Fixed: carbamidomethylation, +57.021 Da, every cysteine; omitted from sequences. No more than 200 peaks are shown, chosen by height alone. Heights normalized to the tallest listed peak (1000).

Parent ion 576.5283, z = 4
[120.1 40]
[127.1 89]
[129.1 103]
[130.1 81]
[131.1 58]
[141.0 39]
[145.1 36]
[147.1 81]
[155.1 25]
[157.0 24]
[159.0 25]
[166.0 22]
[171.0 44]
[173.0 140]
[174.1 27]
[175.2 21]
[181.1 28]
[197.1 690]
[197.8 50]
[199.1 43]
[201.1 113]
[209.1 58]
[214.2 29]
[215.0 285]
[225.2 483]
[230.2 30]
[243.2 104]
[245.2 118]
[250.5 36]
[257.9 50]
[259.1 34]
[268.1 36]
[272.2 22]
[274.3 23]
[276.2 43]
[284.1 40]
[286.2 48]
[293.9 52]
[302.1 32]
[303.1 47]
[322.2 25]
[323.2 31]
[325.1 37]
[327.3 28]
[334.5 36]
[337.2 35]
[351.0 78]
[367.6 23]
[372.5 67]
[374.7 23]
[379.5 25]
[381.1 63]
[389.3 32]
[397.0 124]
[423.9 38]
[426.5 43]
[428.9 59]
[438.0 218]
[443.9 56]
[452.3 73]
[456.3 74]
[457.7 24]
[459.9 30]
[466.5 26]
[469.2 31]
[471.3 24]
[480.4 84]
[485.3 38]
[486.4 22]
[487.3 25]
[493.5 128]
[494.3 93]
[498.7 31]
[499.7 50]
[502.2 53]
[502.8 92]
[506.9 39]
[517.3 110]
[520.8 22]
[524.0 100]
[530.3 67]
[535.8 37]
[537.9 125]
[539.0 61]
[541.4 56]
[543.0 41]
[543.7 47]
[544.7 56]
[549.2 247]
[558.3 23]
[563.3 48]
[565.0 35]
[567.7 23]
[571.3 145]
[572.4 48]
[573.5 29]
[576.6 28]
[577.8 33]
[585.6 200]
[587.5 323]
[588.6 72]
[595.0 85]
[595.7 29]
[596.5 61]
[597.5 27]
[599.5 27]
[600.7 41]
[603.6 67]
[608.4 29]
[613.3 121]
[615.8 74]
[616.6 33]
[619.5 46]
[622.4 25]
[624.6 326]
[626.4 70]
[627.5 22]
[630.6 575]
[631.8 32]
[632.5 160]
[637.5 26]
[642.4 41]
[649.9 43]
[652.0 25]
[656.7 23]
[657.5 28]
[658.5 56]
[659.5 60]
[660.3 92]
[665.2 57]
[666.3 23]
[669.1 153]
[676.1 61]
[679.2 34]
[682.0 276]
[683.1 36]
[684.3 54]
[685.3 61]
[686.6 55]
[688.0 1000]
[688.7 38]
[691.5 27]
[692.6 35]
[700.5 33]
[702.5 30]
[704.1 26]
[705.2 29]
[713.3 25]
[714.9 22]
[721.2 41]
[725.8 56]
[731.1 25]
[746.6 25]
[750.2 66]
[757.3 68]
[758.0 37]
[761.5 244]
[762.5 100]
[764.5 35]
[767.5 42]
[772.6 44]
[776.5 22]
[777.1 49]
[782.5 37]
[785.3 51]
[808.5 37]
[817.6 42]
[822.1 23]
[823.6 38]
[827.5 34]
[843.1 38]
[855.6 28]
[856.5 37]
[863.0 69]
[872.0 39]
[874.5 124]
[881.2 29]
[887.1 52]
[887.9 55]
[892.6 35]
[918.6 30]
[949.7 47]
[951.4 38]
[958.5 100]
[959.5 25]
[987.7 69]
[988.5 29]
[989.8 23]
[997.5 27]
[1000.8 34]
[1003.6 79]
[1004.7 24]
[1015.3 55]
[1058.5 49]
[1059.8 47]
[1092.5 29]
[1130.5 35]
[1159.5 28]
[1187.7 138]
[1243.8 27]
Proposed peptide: ELGDEDGRDELAELEDKIEK (prob. 99%)
PTMs: none; Chemical formula: C95H155N25O41; Calculated monoisotopic mass: 2302.0812 Da; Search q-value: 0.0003; Species: Methylorubrum extorquens; Measured neutral mass: 2302.084 Da; Residues whose order the peaks leave open: E1-L2, G3-D4, G7-E10
Ions assigned: 147.1: y1, 276.2: y2, 389.3: y3, 517.3: y4, 632.5: y5, 761.5: y6, 874.5: y7, 438.0: y7++, 1003.6: y8, 537.9: y9++, 1187.7: y10, 397.0: y10+++, 549.2: y14+++, 587.5: y15+++, 630.6: y16+++, 688.0: y18+++, 243.2: b2, 129.1: y1-H2O, 585.6: y10-H2O++, 225.2: b2-H2O, 762.5: y6 isotope, 1004.7: y8 isotope

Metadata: Sample: Methylorubrum extorquens PA1. Sample details: strain: PA1; material: bacterial cells. Proteolysis was carried out with trypsin. The mass spectrometer used was Orbitrap Fusion, with HCD as the fragmentation method. Fragment masses are of low resolution, good to about 0.5 m/z.